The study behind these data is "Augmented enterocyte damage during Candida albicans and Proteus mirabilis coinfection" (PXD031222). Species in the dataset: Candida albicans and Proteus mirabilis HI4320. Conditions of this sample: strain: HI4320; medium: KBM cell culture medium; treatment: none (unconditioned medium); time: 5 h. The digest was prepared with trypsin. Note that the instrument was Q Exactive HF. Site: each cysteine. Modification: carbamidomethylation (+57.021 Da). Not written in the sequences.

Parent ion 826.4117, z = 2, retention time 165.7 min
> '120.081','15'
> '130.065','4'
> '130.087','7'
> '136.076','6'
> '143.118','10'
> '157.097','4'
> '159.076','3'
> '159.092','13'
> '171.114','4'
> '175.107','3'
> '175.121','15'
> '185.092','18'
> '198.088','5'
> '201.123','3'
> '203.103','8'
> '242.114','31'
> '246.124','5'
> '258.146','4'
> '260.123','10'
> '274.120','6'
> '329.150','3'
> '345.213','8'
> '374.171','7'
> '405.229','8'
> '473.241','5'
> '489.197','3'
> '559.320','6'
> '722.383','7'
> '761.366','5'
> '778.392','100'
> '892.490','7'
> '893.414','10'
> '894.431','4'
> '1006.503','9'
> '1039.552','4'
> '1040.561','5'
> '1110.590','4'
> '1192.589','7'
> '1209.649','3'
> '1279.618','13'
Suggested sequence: TTGISWLDPFEVMR
P(correct): 0.99
Could also be: none in contention
Precursor mass error: +0.8 ppm
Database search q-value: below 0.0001
Source protein: C4-dicarboxylate transporter (PMI0146, B4EU84)
Protein positions: 54-67
Residues the ladder does not order: P9-E11, V12-M13
Marked peaks:
120.081  Imm-F
143.118  int(GI-CO)
159.076  int(TG)
159.092  Imm-W
171.114  int(GI)
175.107  a(2)
175.121  y(1)
185.092  b(2)-H2O
201.123  int(IS)
203.103  b(2)
242.114  b(3)-H2O
246.124  int(SW-CO)
258.146  int(GIS)
260.123  b(3)
274.120  int(SW)
374.171  int(PFE)
405.229  y(3)
473.241  int(LDPF)
489.197  int(DPFE)
761.366  y(6)-NH3
778.392  y(6)
893.414  y(7)
1006.503  y(8)
1192.589  y(9)
1279.618  y(10)
Likely co-fragmented peptide: FSEWAAYQNPAVAFGIYGVVER (3+, m/z 825.41): y(5) 559.320, y(6) 722.383, y(8) 892.490, y(10) 1110.590